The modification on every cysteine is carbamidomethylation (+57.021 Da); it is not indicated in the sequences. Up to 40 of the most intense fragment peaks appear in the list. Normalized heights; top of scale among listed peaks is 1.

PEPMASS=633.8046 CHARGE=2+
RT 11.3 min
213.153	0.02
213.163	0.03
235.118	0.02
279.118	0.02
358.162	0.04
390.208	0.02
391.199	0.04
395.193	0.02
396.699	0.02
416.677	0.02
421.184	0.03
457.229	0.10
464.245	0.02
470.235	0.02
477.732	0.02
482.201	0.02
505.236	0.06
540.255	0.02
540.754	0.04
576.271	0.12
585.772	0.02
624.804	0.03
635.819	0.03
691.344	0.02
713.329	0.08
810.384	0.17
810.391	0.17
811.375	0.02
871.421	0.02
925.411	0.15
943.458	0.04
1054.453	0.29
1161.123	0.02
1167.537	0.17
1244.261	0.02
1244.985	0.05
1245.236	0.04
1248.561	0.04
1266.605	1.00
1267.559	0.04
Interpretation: VIEDPHADGSAR
Estimated confidence: 99%
Mods: none | Molecular formula: C52H83N17O20 | Monoisotopic mass: 1265.6000 Da | Matched intensity: 76% | Bond coverage: 8 of 11 | Residues the ladder does not order: G9-R12
What each peak is: b2 = 213.163, int(PH) = 235.118, int(IED) = 358.162, y4 = 390.208, int(DPHA) = 421.184, b4 = 457.229, y5 = 505.236, y6 = 576.271, parent-H2O++ = 624.804, b6 = 691.344, y7 = 713.329, y8 = 810.384, y9 = 925.411, y10 = 1054.453, y11 = 1167.537, parent = 1266.605

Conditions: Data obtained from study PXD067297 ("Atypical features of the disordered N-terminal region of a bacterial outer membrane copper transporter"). The sample was sourced from Caulobacter vibrioides NA1000. Conditions of this sample: strain: NA1000; medium: PYE. Peptides were generated by digestion with trypsin. MS/MS acquired on timsTOF Pro.